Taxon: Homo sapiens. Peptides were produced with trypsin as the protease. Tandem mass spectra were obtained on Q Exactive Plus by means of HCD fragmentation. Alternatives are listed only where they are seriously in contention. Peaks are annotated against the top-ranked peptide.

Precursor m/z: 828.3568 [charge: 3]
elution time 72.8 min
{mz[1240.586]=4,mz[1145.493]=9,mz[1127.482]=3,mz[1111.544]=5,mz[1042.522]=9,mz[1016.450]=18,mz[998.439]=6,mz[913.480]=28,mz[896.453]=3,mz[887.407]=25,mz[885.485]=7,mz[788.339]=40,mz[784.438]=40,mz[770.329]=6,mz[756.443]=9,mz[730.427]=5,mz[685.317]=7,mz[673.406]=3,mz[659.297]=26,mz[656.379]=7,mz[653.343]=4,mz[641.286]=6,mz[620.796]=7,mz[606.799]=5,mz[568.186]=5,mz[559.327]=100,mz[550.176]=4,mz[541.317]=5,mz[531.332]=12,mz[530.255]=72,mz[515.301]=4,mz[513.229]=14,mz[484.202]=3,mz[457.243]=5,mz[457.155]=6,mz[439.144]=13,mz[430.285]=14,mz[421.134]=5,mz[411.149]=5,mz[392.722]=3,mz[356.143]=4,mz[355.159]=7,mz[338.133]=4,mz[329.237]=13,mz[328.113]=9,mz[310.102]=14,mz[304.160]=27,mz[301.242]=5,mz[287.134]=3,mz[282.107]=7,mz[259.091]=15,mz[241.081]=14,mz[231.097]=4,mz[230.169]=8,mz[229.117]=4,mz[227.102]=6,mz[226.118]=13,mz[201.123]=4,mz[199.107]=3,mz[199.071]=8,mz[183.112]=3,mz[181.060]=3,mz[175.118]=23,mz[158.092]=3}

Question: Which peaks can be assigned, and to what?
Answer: 158.092: y1-NH3; 175.118: y1; 199.107: internal-EP-CO; 201.123: internal-EV-CO; 226.118: internal-PQ; 227.102: internal-EP; 229.117: internal-EV; 230.169: tag ion; 231.097: internal-TE; 241.081: internal-EE-H2O; 259.091: internal-EE; 287.134: y2-NH3; 301.242: a1; 304.160: y2; 329.237: b1; 338.133: internal-EEP-H2O; 355.159: internal-EPQ; 356.143: internal-EEP; 430.285: b2; 484.202: internal-EPQE; 513.229: y4-NH3; 530.255: y4; 531.332: a3; 541.317: b3-H2O; 559.327: b3; 641.286: y5-H2O; 656.379: b4; 659.297: y5; 756.443: a5; 770.329: y6-H2O; 784.438: b5; 788.339: y6; 885.485: a6; 887.407: y7; 896.453: b6-NH3; 913.480: b6; 998.439: y8-H2O; 1016.450: y8; 1042.522: b7; 1111.544: b8-H3PO4; 1127.482: y9-H2O; 1145.493: y9; 1240.586: b9-H3PO4

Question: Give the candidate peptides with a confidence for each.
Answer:
1. (tmt)-VTEPQEES(ph)EEEVEEPEER (0.99)

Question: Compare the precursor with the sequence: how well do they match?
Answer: Taking 828.3564 as the calculated m/z, the error equals +0.4 ppm.

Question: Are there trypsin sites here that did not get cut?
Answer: Missed cleavages: none.

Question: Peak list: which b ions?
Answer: b1, b2, b3, b4, b5, b6 and b7.